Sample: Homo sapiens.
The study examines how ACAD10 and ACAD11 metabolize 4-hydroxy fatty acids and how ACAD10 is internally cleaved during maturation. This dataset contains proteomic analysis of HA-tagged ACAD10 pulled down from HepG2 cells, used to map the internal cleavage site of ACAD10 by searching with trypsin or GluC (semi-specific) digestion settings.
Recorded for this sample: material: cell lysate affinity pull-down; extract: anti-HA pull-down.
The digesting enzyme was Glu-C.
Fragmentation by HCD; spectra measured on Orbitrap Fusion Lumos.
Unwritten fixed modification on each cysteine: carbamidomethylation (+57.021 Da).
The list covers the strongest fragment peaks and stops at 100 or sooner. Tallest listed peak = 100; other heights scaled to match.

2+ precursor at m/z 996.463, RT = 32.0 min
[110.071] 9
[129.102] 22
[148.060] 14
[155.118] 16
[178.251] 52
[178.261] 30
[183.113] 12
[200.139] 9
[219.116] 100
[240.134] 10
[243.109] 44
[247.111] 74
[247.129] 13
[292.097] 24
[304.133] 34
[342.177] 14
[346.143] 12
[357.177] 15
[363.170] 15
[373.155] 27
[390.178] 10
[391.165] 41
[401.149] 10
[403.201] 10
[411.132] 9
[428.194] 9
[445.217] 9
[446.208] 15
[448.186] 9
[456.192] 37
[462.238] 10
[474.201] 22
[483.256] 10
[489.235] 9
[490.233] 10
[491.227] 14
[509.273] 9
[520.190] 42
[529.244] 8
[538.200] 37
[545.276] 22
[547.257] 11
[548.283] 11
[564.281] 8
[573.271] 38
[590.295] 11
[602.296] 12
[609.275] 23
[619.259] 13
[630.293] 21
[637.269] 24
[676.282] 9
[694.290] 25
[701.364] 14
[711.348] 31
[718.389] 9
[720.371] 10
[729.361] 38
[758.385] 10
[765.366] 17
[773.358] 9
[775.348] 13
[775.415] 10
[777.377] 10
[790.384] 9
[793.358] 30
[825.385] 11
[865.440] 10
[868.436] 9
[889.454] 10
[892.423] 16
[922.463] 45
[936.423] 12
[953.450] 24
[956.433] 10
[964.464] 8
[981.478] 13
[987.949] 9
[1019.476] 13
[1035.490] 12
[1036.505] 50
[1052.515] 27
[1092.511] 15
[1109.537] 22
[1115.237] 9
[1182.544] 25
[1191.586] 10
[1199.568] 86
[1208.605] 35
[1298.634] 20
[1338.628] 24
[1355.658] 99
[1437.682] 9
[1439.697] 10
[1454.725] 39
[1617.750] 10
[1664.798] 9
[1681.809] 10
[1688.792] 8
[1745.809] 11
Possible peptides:
1. M(+15.99)VGSM(+15.99)VGVYNGKTFNQVE	0.99
Modified residues: oxidation on M1 and oxidation on M5
Cleavages seen: 14 of 17
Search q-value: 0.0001
Species: Homo sapiens
Identified fragments:
219.116: a2
1355.658: y12
1199.568: y10
247.111: b2
1036.505: y9
922.463: y8
243.109: int. NQ
520.190: b5-H2O
391.165: b4
1454.725: y13
729.361: b8-CH4SO
573.271: b6-CH4SO
538.200: b5
304.133: b3
793.358: b8
373.155: b4-H2O
694.290: b7
1182.544: y10-NH3
1338.628: b13-H2O
637.269: b6
292.097: int. GSM(+15.99)
609.275: a6
474.201: b5-CH4SO
630.293: b7-CH4SO
1298.634: y11
765.366: a8
892.423: b9-CH4SO
357.177: y3-H2O
363.170: a4
342.177: int. NQV
491.227: int. TFNQ
148.060: y1
1019.476: y9-NH3
247.129: y2
619.259: b6-H2O
775.348: b8-H2O
183.113: b2-CH4SO
1745.809: b16
1617.750: b15
240.134: b3-CH4SO
390.178: int. FNQ
403.201: int. M(+15.99)VGV
865.440: y7
1439.697: b14-CH4SO
1681.809: y16-CH4SO
1191.586: b12-CH4SO
489.235: y4
987.949: p-NH3++
676.282: b7-H2O
964.464: p-CH4SO++
1688.792: y15